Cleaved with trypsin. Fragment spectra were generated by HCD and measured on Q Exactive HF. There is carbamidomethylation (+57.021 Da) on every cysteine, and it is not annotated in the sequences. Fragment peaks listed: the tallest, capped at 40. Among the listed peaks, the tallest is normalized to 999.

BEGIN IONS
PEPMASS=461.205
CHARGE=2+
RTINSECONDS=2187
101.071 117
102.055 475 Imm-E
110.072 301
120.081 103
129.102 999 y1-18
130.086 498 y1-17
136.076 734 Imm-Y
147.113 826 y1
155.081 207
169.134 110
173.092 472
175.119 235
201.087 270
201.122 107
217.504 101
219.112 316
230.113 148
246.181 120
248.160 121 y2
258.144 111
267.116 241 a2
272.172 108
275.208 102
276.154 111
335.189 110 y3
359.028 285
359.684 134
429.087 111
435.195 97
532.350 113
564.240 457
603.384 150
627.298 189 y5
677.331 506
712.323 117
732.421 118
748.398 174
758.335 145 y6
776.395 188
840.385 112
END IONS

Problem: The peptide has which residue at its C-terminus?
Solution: Lysine, i.e. K.

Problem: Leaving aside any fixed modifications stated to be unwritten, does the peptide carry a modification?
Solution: No, nothing to report.

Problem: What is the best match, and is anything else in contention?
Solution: YMEYSTK
Match confidence: very strong, 98%
Also possible: none found

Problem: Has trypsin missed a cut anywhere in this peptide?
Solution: None.

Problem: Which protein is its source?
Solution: Diacylglycerol kinase alpha (DGKA, P23743), residues 19 to 25.

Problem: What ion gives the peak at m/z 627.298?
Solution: The peak at m/z 627.298 is y5: the last 5 residues (EYSTK), charge 1+.

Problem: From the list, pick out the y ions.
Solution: y1, y2, y3, y5 and y6.